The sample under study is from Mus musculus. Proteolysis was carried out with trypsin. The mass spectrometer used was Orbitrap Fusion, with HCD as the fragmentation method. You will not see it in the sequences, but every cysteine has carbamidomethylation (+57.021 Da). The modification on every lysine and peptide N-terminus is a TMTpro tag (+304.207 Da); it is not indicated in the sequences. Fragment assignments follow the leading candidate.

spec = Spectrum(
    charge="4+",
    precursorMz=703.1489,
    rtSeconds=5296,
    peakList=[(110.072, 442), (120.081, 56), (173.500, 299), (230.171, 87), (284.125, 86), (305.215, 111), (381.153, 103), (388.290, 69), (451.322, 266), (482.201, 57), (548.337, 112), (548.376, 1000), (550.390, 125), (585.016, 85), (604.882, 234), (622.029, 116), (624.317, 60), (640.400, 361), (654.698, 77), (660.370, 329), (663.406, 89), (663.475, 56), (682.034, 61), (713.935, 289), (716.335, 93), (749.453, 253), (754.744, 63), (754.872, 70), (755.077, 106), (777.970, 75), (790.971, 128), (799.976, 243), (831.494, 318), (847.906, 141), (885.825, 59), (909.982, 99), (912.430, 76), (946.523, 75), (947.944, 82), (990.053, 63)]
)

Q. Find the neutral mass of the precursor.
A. Evaluating 4 × (m/z − 1.00728) gives 2808.566 Da.

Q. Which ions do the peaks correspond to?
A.
- imm. H, 110.072
- imm. F, 120.081
- int(DPA), 284.125
- cleaved tag, 305.215
- int(HQD), 381.153
- y1, 451.322
- int(THQD), 482.201
- b4(2+), 548.337
- y2, 548.376
- b5(2+), 604.882
- b11(3+), 622.029
- b6(2+), 640.400
- b12(3+), 660.370
- y3, 663.406
- b7(2+), 713.935
- b8(2+), 749.453
- b15(3+), 754.744
- b15(3+) 13C, 755.077
- b9-H2O(2+), 790.971
- b9(2+), 799.976
- y5, 831.494
- y6, 946.523
- b12(2+), 990.053

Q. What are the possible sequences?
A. KTQELAFATHQDPADPK 0.99

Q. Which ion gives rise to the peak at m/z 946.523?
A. At m/z 946.523: y6, corresponding to the last 6 residues (DPADPK), charge 1+.